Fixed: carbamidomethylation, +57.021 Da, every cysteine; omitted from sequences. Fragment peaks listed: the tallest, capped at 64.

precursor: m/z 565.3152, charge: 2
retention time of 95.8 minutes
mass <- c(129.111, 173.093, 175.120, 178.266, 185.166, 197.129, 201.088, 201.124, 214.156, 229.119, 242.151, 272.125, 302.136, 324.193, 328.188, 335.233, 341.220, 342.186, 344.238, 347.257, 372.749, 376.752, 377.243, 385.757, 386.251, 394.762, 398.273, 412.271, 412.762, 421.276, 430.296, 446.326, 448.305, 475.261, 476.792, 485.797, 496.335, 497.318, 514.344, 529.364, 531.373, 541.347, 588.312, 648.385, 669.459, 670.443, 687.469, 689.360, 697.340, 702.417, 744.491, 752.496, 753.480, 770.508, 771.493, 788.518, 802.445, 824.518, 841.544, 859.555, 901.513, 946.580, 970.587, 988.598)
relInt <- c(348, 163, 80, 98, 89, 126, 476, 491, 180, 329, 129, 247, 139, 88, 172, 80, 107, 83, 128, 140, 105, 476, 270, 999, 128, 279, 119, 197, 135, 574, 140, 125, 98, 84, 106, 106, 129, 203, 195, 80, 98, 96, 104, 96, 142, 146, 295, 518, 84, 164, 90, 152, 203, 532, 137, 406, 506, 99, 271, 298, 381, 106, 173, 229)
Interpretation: DIVITNVAER - 0.99
Mods: none
Explained intensity: 19%
Bonds covered: 5 of 9
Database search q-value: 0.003
Measured neutral mass: 1128.616 Da
Annotated peaks: 175.12 -> y1 | 201.12 -> a2 | 229.12 -> b2 | 328.19 -> b3 | 588.31 -> y5 | 689.36 -> y6 | 802.45 -> y7 | 901.51 -> y8

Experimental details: This one is from Rhizobium etli CFN 42. Experimental condition: strain: CFN42; material: free-living cells; setting: free-living culture; time: 6 h growth; medium: minimal medium with ammonium chloride and succinate. Cleavage enzyme: trypsin. Spectra from LTQ, fragmentation method HCD.